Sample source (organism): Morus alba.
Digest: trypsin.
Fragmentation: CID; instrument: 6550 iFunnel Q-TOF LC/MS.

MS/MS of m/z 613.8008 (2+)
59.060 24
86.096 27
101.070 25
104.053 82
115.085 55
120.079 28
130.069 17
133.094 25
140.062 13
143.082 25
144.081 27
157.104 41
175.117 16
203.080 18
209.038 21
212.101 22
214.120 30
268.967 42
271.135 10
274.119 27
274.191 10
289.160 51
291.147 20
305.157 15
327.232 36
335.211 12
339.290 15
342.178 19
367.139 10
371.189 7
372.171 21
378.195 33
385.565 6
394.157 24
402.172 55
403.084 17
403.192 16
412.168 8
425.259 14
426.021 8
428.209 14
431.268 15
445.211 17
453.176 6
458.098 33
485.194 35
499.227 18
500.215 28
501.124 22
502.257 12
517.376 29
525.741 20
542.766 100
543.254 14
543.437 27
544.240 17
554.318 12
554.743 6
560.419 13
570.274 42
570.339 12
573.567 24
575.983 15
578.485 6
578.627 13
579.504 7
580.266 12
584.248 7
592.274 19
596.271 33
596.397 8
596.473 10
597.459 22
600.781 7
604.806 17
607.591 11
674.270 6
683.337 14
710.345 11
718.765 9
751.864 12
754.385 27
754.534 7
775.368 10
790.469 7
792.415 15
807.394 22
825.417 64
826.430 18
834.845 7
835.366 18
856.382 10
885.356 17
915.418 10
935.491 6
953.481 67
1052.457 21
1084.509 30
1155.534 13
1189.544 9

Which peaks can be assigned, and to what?
175.117 y1+, 425.259 y3+, 683.337 y5+, 342.178 y5++, 754.385 y6+, 825.417 y7+, 953.481 y8+, 1084.509 y9+, 542.766 y9++, 1155.534 y10+, 143.082 b2+, 274.119 b3+, 402.172 b4+, 915.418 b9+, 1052.457 b10+, 807.394 y7-H2O+, 115.085 a2+, 604.806 prec-H2O++, 86.096 imm(L/I), 101.070 imm(Q), 104.053 imm(M)

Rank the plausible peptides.
AAMQAAEELHR
Reliability: 0.99

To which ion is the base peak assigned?
That's y9++ at m/z 542.766, in other words the last 9 residues (MQAAEELHR), charge 2+.

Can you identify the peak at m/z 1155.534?
m/z 1155.534: y10+, the last 10 residues (AMQAAEELHR), charge 1+.

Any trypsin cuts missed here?
There are none.

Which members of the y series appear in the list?
y1, y3, y5, y6, y7, y8, y9 and y10.